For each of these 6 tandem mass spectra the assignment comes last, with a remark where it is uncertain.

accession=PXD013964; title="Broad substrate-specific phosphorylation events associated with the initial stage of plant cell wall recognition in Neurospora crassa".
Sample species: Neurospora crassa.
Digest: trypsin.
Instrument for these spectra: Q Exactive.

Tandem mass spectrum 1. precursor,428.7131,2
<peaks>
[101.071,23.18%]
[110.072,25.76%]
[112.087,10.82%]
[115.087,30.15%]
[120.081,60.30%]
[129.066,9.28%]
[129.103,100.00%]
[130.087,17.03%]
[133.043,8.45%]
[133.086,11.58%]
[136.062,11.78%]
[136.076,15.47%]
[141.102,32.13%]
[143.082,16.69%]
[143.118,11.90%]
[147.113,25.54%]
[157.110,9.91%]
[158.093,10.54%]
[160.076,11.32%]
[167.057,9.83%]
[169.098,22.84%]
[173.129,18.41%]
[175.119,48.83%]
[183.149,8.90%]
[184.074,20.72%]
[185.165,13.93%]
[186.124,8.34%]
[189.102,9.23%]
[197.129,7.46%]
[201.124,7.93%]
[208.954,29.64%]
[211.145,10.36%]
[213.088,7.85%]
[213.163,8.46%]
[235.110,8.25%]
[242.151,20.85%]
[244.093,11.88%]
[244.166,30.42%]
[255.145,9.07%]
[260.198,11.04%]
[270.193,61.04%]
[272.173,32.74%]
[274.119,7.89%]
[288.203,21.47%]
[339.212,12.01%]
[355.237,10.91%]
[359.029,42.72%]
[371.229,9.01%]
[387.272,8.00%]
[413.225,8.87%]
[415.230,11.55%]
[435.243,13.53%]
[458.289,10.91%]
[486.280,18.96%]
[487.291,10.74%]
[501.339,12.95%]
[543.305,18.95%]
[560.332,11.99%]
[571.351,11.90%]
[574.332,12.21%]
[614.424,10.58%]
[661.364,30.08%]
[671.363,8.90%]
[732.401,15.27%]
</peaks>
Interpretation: KS[+79.9663]TEALK
Certainty: 30%
Lower-ranked matches: KST[+79.9663]EALK (confidence 15%)
The site of the modification is ambiguous.
Annotated peaks under the best match: y1-H2O at 129.103, y1-NH3 at 130.087, y1 at 147.113, y2 at 260.198, y5-H2O at 543.305

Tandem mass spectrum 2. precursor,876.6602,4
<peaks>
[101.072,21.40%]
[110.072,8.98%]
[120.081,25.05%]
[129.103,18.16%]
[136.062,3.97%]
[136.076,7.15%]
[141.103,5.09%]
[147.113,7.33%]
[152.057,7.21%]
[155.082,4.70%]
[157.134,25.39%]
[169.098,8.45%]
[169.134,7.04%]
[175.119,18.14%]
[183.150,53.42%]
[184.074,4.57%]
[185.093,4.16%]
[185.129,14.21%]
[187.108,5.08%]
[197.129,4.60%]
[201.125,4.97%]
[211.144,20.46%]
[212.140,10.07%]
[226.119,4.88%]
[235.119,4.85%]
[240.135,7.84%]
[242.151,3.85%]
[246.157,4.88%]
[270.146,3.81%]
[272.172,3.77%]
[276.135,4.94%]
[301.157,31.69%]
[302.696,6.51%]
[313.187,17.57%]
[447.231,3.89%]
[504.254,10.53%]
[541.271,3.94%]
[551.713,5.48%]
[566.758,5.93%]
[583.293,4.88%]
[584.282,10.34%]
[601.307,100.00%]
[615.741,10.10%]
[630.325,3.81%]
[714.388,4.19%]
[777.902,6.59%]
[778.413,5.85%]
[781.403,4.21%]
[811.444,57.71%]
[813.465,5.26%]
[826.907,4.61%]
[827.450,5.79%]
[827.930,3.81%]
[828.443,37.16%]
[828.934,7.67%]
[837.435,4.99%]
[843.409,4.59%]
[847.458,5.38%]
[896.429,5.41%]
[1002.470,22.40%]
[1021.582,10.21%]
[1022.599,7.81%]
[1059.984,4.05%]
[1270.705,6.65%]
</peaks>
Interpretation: no confident match

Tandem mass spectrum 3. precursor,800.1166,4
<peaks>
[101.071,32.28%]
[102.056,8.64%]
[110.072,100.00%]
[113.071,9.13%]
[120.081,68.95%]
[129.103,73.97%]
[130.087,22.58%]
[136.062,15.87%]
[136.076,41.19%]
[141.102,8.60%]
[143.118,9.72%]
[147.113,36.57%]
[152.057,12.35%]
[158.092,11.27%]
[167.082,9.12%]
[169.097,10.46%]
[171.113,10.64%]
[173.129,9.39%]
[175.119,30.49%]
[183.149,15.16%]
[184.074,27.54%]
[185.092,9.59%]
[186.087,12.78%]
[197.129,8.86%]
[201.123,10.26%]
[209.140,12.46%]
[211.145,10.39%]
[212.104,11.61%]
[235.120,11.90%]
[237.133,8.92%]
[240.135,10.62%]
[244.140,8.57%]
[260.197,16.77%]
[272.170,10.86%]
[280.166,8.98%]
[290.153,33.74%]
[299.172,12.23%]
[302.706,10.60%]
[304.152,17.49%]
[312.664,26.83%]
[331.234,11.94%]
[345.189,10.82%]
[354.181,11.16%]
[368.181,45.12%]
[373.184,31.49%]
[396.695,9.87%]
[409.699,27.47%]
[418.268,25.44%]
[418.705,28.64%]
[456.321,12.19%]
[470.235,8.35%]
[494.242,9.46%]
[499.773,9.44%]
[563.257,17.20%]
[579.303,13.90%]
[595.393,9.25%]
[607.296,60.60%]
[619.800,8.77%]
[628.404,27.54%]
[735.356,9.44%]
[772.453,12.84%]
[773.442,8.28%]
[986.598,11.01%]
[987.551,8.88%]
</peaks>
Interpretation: none found

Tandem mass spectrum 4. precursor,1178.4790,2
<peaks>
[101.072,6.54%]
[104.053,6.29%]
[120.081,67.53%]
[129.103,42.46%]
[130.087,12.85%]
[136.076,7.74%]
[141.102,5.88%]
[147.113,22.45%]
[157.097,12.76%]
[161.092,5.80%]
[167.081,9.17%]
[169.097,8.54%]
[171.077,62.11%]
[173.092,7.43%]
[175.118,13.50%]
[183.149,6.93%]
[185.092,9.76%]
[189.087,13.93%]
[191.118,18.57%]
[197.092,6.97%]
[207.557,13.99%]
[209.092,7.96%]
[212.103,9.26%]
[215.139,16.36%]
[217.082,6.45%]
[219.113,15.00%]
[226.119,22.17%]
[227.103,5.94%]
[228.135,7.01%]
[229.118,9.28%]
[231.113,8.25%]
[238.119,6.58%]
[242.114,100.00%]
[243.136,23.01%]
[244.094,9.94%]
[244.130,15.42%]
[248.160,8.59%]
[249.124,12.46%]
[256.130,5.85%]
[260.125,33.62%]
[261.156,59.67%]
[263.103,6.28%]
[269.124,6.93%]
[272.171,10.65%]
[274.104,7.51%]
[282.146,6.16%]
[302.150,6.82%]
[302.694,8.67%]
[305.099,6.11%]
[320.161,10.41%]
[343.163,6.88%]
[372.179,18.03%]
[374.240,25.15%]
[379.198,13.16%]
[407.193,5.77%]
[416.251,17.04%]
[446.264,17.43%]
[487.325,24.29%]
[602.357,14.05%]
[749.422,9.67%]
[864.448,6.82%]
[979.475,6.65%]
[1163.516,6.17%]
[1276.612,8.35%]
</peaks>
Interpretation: not identified

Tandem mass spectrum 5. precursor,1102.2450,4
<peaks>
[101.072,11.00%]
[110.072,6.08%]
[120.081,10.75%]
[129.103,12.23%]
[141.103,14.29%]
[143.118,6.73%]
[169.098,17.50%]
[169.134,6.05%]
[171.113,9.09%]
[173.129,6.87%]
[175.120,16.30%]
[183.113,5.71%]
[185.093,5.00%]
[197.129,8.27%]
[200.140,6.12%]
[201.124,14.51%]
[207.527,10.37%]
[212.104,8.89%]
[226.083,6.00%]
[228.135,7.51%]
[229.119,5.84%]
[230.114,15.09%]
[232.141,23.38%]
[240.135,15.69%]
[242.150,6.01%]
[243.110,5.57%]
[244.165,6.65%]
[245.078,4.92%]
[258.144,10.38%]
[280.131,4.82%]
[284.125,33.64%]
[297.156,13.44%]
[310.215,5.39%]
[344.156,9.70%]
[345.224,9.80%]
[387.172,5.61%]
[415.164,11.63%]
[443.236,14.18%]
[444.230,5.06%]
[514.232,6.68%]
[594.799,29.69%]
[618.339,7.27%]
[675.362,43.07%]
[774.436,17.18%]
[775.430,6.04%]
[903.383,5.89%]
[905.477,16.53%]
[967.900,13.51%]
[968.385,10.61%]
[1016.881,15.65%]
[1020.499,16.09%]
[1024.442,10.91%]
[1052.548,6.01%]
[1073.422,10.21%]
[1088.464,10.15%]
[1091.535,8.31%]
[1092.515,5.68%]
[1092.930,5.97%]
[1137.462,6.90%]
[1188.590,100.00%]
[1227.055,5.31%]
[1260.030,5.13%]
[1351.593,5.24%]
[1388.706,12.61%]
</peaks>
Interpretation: unknown

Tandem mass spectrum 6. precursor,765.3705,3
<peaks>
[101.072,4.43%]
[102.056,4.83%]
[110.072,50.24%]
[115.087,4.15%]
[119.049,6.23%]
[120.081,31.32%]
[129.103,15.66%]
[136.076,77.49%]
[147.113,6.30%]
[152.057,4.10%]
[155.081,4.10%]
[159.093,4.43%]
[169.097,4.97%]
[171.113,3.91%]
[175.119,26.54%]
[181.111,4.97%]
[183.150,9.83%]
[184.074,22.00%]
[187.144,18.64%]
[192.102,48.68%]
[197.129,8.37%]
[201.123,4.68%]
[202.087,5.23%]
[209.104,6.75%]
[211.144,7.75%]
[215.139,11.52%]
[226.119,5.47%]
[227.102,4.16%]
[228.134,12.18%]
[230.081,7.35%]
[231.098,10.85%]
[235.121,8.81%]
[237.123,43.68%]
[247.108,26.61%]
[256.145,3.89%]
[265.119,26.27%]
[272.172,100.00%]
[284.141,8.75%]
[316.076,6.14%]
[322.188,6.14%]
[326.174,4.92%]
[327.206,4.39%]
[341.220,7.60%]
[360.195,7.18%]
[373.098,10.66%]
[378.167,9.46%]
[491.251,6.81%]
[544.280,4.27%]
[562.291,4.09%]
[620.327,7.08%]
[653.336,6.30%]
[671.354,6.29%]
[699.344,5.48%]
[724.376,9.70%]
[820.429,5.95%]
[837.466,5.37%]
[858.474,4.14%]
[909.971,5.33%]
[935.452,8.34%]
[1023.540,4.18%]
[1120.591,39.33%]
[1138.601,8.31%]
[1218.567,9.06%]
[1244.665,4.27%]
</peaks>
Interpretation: YTITEFLAHPWIAGSGPT[+79.9663]PR
Certainty: 55%
Lower-ranked matches: YTITEFLAHPWIAGS[+79.9663]GPTPR (confidence 35%)
The site of the modification is ambiguous.
Annotated peaks under the best match: E immonium at 102.056, H immonium at 110.072, F immonium at 120.081, Y immonium at 136.076, GP internal at 155.081, W immonium at 159.093, y1 at 175.119, TI-CO internal at 187.144, TI-H2O internal at 197.129, AH internal at 209.104, TI internal at 215.139, TE internal at 231.098, HP internal at 235.121, a2 at 237.123, b2-H2O at 247.108, PW-CO internal at 256.145, b2 at 265.119, y2 at 272.172, PW internal at 284.141, LAH internal at 322.188, b3-H2O at 360.195, TEF internal at 378.167, ITEF internal at 491.251, y7-H3PO4 at 653.336, y8-H3PO4 at 724.376, y9-H3PO4 at 837.466, y17-H3PO4^2 at 909.971, y10-H3PO4 at 1023.540, y11-H3PO4 at 1120.591, y11 at 1218.567